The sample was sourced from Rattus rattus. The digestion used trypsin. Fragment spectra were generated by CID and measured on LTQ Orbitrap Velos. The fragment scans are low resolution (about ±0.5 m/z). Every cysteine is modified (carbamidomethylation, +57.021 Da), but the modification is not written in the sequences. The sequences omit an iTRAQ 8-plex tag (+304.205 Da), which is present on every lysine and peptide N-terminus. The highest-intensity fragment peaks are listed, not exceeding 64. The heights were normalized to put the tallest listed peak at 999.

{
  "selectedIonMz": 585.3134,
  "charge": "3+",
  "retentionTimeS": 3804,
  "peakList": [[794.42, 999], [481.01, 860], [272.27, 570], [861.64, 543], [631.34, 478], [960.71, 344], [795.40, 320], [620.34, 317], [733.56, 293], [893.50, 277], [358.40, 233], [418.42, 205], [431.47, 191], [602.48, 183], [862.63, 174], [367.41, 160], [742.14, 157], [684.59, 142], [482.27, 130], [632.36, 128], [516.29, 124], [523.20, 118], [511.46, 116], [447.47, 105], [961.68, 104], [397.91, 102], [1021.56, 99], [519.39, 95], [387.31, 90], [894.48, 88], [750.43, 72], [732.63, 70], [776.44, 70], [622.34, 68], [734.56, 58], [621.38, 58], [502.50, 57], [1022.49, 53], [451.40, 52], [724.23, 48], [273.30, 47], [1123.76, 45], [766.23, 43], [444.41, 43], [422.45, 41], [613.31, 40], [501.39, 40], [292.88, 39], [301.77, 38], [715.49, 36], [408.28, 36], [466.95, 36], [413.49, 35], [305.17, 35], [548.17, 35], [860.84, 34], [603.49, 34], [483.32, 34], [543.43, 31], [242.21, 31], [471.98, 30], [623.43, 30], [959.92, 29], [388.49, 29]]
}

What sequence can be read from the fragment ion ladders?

Precursor record: m/z 585.3134 | charge 3+ | neutral mass 1752.918 Da.

y series, read from the C-terminus, starting from water plus a proton (19.018):
y2 272.27: +253.25 = a gap, perhaps P + R
y3 387.31: +115.04 = D
y4 516.29: +128.98 = E
y5 631.34: +115.05 = D
y6 794.42: +163.08 = Y
y7 893.50: +99.08 = V
y8 1021.56: +128.06 = Q
From the last y ion to the whole peptide (MH+): 732.37 = unidentified residues

The b ladder begins at 1.007 (a proton) and is read from the N-terminus:
b1 418.42: +417.41 = L/I with the terminal +304.21
b2 519.39: +100.97 = T
b4 733.56: +214.17 = a gap, perhaps D + V, or L/I + T
b5 861.64: +128.08 = Q
b6 960.71: +99.07 = V
b7 1123.76: +163.05 = Y

So far the sequence reads LT<gap 214.17>QVYDED<gap 253.25>, with masses in place of the unread parts. Leu and Ile weigh the same, so both are written L.

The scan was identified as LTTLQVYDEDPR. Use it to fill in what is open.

Gap 214.17 -> TL (214.132)
Gap 253.25 -> PR (253.154)
Calculated mass 1752.920 Da; observed 1752.918 Da.

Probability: 0.99
Assigned peaks: 794.42 y6, 481.01 b6^2, 272.27 y2, 861.64 b5, 631.34 y5, 960.71 b6, 795.40 y6 M+1, 620.34 b8^2 or b3, 733.56 b4, 893.50 y7, 418.42 b1, 431.47 b5^2, 602.48 b3-H2O, 862.63 b5 M+1, 367.41 b4^2, 742.14 b10^2, 684.59 b9^2, 632.36 y5 M+1, 516.29 y4, 511.46 y8^2, 447.47 y7^2, 961.68 b6 M+1, 397.91 y6^2, 1021.56 y8, 519.39 b2, 387.31 y3, 894.48 y7 M+1, 776.44 y6-H2O, 734.56 b4 M+1, 1022.49 y8 M+1, 1123.76 b7, 613.31 y5-H2O, 501.39 b2-H2O, 715.49 b4-H2O, 603.49 b3-H2O M+1, 471.98 b6-H2O^2, 388.49 y3 M+1